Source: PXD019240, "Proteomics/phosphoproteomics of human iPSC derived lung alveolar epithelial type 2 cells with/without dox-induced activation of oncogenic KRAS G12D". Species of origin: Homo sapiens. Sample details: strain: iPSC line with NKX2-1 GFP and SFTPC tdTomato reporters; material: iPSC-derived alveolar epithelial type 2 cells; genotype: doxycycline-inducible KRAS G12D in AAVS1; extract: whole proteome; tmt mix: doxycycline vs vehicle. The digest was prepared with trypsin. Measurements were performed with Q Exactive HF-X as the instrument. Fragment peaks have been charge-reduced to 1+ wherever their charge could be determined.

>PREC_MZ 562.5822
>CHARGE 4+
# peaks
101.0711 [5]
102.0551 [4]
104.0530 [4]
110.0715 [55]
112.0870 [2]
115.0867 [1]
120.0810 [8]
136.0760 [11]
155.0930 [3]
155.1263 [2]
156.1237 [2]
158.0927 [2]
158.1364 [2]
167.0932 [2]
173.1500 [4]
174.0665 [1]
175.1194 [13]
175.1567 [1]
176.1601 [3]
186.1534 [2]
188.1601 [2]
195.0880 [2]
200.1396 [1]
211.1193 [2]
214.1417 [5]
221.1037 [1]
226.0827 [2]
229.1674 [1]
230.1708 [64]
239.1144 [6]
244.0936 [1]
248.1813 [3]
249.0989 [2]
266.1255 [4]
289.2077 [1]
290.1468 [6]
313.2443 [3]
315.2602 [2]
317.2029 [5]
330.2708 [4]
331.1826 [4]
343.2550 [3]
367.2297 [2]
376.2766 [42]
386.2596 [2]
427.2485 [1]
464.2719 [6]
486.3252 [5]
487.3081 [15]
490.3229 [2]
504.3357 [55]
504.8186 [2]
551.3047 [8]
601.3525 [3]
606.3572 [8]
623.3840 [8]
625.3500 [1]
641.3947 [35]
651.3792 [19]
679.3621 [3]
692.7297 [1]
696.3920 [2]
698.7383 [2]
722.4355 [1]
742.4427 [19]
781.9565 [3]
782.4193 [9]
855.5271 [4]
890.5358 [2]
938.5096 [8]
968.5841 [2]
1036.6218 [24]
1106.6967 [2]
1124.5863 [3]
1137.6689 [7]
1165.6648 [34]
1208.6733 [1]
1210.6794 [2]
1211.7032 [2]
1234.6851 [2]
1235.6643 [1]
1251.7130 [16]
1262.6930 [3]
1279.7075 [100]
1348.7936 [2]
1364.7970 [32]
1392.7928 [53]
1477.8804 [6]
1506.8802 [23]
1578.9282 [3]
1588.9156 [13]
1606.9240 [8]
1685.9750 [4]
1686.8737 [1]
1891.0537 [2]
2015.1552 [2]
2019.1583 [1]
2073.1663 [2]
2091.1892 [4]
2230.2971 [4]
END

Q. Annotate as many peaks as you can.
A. 101.0711 is imm(Q) | 102.0551 is imm(E) | 110.0715 is imm(H) | 120.0810 is imm(F) | 211.1193 is internal-TH-CO | 221.1037 is internal-TH-H2O | 226.0827 is internal-EN-H2O | 230.1708 is tag ion | 239.1144 is internal-TH | 244.0936 is internal-EN | 266.1255 is internal-HQ | 289.2077 is a1+ | 317.2029 is b1+ | 376.2766 is y1+ | 464.2719 is b2+ | 486.3252 is y2-H2O+ | 487.3081 is y2-NH3+ | 504.3357 is y2+ | 551.3047 is b3+ | 601.3525 is internal-K[TMT6plex]EN | 606.3572 is y8++ | 623.3840 is y3-H2O+ | 641.3947 is y3+ | 679.3621 is b4+ | 742.4427 is y4+ | 855.5271 is y5+ | 1036.6218 is b5+ | 1137.6689 is a6+ | 1165.6648 is b6+ | 1211.7032 is y8+ | 1251.7130 is a7+ | 1279.7075 is b7+ | 1364.7970 is a8+ | 1392.7928 is b8+ | 1578.9282 is a10+ | 1588.9156 is b10-H2O+ | 1606.9240 is b10+

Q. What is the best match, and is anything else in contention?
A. [TMT6plex]-SFSQK[TMT6plex]ENLLTHQK[TMT6plex]
ID confidence: 0.99

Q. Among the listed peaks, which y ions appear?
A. y1, y2, y3, y4, y5 and y8.

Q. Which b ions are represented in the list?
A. b1, b2, b3, b4, b5, b6, b7, b8 and b10.